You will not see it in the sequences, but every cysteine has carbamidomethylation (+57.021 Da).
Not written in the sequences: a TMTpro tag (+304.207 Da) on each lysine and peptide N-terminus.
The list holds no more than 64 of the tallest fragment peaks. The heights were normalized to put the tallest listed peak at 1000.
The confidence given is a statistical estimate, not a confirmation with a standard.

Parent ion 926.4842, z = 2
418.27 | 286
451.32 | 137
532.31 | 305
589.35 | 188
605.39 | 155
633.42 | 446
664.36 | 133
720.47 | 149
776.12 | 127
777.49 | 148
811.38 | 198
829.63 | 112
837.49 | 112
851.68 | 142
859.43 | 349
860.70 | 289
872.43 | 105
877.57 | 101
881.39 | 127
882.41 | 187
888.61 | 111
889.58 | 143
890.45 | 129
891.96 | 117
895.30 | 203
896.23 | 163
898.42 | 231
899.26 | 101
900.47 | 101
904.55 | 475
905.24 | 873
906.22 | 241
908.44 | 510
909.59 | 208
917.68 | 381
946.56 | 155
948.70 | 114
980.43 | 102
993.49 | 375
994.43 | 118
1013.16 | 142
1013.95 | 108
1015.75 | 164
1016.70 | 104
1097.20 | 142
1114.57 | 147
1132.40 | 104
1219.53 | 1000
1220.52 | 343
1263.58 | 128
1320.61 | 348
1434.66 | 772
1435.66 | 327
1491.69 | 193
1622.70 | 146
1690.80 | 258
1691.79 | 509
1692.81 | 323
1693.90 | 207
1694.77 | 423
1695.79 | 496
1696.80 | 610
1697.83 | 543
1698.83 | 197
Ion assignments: 589.35 = y(5), 720.47 = y(6) +M, 993.49 = y(8) +SW, 1219.53 = y(10) +PE, 1320.61 = y(11) +T, 1434.66 = y(12) +N, 418.27 = b(1) +L, 532.31 = b(2) +N, 633.42 = b(3) +T, 859.43 = b(5) +PE, 946.56 = b(6) +S, 1263.58 = b(8) +WM, 1491.69 = b(10) +VE, 1114.57 = b(7)-H2O, 605.39 = a(3), 917.68 = precursor-H2O²⁺, 994.43 = y(8) 13C, 1220.52 = y(10) 13C, 1435.66 = y(12) 13C
Possible identities:
#1 LNTPESWMVESVR | 99%
Mods: only the fixed ones
Molecular formula: C75[13C]7H131N19[15N]2O25S
Calculated monoisotopic mass: 1850.9521 Da
Precursor error: +0.9 ppm
Intensity explained: 38%
Bond coverage: 8 of 12
Protein: UDP-glucose:glycoprotein glucosyltransferase 1 (UGGT1, Q9NYU2)
Location: 1074-1086
Species: Homo sapiens
Specificity: one end was not made by the enzyme

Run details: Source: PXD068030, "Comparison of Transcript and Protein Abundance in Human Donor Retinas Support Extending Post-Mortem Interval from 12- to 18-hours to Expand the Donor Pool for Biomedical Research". Source species: Homo sapiens. Experimental condition: material: retina (macular punch inferior to fovea); mixed in multiplex: post-mortem interval 12 h and 18 h, 7 donors; fraction: high pH fraction 26% acetonitrile. The protease here was trypsin. Mass spectrometer Orbitrap Eclipse, fragmentation CID. Fragment masses are of low resolution, good to about 0.5 m/z.